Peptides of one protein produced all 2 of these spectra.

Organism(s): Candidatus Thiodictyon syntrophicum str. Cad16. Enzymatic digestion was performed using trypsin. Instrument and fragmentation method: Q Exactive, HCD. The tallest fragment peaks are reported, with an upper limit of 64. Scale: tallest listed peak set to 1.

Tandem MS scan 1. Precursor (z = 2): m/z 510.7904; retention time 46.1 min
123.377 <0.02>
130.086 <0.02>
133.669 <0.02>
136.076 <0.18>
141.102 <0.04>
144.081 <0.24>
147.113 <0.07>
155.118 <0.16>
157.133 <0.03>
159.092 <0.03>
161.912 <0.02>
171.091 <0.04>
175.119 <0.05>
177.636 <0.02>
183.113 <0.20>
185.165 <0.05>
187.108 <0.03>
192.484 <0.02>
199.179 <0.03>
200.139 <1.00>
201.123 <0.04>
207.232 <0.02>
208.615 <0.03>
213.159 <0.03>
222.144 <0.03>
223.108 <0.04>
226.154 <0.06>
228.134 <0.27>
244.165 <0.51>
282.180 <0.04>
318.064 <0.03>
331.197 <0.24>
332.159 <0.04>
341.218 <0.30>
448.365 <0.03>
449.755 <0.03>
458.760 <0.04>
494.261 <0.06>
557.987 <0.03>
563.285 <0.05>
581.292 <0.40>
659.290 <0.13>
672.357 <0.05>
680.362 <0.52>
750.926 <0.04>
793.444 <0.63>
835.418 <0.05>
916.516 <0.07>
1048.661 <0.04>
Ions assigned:
  147.113 y1 +K
  244.165 y2 +P
  331.197 y3 +S
  494.261 y4 +Y
  581.292 y5 +S
  680.362 y6 +V
  793.444 y7 +L
  228.134 b2 +NL
  341.218 b3 +L
  130.086 y1-NH3
  226.154 y2-H2O
  563.285 y5-H2O
  200.139 a2
  185.165 internal LV-CO
  187.108 internal VS
  213.159 internal LV
  136.076 immonium Y
Potential peptides:
- NLLVSYSPK - 0.99

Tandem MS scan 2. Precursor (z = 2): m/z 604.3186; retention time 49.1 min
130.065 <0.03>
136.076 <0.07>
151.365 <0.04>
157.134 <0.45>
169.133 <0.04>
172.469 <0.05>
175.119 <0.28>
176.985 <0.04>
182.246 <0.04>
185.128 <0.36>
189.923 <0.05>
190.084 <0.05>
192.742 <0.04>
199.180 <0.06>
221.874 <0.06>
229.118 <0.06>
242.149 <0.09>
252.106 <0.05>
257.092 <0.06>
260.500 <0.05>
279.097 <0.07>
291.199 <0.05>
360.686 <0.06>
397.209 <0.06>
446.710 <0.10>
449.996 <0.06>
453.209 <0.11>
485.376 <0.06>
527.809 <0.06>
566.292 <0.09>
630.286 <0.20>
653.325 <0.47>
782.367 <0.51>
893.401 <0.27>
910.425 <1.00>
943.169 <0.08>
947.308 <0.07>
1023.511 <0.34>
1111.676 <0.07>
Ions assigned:
  175.119 y1 +R
  453.209 y3 +YD
  566.292 y4 +I
  653.325 y5 +S
  782.367 y6 +E
  910.425 y7 +Q
  1023.511 y8 +I
  185.128 b2 +AL
  893.401 y7-NH3
  446.710 y7-H2O++
  157.134 a2
  242.149 internal IQ
  279.097 internal YD
  136.076 immonium Y
Potential peptides:
- ALIQESIYDR - 0.99

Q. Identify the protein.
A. Aldehyde dehydrogenase (THSYN_11365, A0A2K8U8X9).

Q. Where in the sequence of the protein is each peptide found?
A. ALIQESIYDR (307-316), NLLVSYSPK (493-501).

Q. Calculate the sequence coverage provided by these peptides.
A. 19 out of 506 residues (4%).